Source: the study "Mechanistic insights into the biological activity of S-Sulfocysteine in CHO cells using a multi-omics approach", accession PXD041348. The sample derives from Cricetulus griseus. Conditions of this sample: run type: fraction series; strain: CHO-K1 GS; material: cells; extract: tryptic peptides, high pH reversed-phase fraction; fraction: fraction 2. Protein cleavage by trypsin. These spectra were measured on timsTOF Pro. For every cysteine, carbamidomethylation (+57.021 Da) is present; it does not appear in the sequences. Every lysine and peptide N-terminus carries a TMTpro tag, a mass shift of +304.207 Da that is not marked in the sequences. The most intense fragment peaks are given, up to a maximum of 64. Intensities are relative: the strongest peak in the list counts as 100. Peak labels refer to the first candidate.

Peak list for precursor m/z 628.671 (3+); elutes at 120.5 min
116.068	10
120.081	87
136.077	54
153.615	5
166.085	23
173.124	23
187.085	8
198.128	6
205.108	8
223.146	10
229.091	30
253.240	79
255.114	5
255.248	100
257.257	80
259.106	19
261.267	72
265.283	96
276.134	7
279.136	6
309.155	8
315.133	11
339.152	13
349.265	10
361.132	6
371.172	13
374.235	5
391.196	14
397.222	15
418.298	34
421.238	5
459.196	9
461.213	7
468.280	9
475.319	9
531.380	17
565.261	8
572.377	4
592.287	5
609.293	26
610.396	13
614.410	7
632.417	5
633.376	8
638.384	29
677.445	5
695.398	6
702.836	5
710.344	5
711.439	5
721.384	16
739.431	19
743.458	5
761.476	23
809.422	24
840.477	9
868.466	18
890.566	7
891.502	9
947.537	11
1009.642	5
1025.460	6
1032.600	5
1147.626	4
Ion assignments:
* 609.293 = y(5)
* 809.422 = y(7)
* 418.298 = b(1)
* 531.380 = b(2)
* 761.476 = b(4)
* 947.537 = b(6)
* 614.410 = b(3)-H2O
* 743.458 = b(4)-H2O
* 120.081 = immonium F
Sequence: LLTEEGQSLGTFER
Estimated confidence: strong, 90%
Runners-up: none
Formula: C76[13C]7H135N19[15N]2O28
Calculated monoisotopic mass: 1882.9961 Da
Share of listed intensity explained: 19%
Bond coverage: 6 of 13
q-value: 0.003